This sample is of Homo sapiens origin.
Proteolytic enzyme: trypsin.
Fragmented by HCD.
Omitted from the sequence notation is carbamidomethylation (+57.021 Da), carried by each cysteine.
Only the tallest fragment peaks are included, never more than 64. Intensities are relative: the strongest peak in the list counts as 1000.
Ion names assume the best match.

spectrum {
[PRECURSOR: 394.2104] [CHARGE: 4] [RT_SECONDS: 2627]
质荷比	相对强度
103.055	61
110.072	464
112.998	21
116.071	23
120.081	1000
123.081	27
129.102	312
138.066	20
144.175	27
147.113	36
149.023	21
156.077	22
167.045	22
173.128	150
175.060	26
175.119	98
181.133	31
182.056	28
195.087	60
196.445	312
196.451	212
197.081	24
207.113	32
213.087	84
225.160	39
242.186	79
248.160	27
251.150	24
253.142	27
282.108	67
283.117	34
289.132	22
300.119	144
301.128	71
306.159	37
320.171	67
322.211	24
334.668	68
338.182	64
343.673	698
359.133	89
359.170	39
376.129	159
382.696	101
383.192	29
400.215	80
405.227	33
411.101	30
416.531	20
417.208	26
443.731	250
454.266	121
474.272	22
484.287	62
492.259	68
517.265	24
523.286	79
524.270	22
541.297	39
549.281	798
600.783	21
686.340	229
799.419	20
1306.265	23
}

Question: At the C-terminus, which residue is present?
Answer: Arginine, symbol R.

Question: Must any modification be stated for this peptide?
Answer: No, none to report.

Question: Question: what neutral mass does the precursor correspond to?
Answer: Evaluating 4 × (m/z − 1.00728) gives 1572.812 Da.

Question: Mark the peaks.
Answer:
y1 +R: 175.119
y2 +M: 306.159
y3 +V: 405.227
y4 +S: 492.259
y5 +G: 549.281
y6 +H: 686.340
y6(2+): 343.673
y7 +L: 799.419
y7(2+): 400.215
y8(2+) +S: 443.731
y9(2+) +F: 517.265
b2 +KL: 242.186
b4 +PD: 454.266
b5 +S: 541.297
y2-NH3: 289.132
y6-H2O(2+): 334.668
b2-NH3: 225.160
b3-NH3: 322.211
b5-H2O: 523.286
b5-NH3: 524.270
int HG: 195.087
int PD: 213.087
int LH: 251.150
int PDS-H2O: 282.108
int PDS: 300.119
int SLH-H2O: 320.171
int SLH: 338.182
immonium H: 110.072
immonium F: 120.081

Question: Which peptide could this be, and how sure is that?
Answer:
1. KLPDSFSLHGSVMR (prob. 99%)